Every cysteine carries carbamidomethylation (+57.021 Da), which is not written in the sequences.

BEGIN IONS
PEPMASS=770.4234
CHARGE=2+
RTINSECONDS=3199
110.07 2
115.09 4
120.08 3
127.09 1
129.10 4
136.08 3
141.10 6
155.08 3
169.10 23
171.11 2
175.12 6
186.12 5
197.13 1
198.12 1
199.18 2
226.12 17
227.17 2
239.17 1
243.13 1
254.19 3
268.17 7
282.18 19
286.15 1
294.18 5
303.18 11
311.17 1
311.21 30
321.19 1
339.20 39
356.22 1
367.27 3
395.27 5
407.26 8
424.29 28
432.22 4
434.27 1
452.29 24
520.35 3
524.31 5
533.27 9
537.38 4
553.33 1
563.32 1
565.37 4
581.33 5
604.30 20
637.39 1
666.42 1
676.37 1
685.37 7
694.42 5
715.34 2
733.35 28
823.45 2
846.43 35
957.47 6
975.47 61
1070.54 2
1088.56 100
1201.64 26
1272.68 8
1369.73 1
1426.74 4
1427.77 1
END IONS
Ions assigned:
175.12 y1 +R
303.18 y2 +Q
432.22 y3 +E
533.27 y4 +T
604.30 y5 +A
733.35 y6 +E
846.43 y7 +L
975.47 y8 +E
1088.56 y9 +I
1201.64 y10 +I
1272.68 y11 +A
1369.73 y12 +P
685.37 y12^2
1426.74 y13 +G
171.11 b2 +IG
268.17 b3 +P
339.20 b4 +A
452.29 b5 +I
565.37 b6 +I
694.42 b7 +E
286.15 y2-17
715.34 y6-18
957.47 y8-18
1070.54 y9-18
676.37 y12-18^2
321.19 b4-18
434.27 b5-18
311.21 a4
424.29 a5
537.38 a6
666.42 a7
127.09 int(GP-28)
141.10 int(PA-28)
155.08 int(GP)
169.10 int(PA)
199.18 int(II-28)
226.12 int(GPA)
227.17 int(II)
243.13 int(IE)
282.18 int(PAI)
356.22 int(IIE)
395.27 int(PAII)
524.31 int(PAIIE)
637.39 int(PAIIEL)
Rank 1: IGPAIIELEATEQR (0.99)
Modified residues: none
Calculated monoisotopic mass: 1538.8304 Da
Error: +1.2 ppm
Backbone bonds with an ion: 13 of 13
From protein: Enolase (eno, Q0RCG8)
Position in protein: 74-87
Taxon: Frankia alni

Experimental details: The sample was sourced from Frankia alni. Conditions of this sample: strain: ACN14a. Digestion enzyme: trypsin. Tandem mass spectra were obtained on Q Exactive HF.